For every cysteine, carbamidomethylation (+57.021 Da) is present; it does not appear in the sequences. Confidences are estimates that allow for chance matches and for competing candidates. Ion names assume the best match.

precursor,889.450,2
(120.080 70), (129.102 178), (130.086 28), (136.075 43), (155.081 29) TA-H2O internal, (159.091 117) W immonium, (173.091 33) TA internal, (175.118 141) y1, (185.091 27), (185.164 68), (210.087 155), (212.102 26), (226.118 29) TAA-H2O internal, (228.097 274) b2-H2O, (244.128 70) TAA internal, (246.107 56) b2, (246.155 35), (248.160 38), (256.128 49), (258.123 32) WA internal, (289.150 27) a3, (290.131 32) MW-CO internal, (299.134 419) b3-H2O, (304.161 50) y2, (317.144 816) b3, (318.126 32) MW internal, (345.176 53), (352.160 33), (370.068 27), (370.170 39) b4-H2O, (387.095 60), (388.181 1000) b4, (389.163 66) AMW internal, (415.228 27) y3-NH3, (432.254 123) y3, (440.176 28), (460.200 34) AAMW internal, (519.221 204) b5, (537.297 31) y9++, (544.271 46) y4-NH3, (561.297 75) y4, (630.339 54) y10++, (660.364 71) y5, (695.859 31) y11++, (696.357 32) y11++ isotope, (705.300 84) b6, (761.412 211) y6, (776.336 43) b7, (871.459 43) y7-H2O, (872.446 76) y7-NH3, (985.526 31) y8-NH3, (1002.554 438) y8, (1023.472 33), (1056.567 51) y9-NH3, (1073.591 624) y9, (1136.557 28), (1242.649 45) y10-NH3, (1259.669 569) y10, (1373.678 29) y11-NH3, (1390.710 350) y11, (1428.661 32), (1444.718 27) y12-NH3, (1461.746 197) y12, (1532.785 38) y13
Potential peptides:
- (+43.01)-TTAAMWALQTVEKER (confidence 0.99)
Formula: C76H124N22O25S; Monoisotopic mass: 1776.8829 Da; Protein match: Transmembrane protein 205 (TMEM205, Q6UW68); Neutral mass: 1776.885 Da; Stretches of unproven order: T1-T2, L8-Q9

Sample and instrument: Sample source (organism): Homo sapiens. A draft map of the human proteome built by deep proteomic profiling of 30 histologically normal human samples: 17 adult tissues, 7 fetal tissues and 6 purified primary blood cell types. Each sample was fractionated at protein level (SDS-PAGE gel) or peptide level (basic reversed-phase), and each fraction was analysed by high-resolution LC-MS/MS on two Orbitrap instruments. Conditions of this sample: clinical group: histologically normal; time: fetal; material: testis; extract: basic reversed-phase peptide fractionation; method: basic reversed-phase fractionation, LTQ Orbitrap Elite; fraction: 12. The digesting enzyme was trypsin. Fragmentation method: HCD.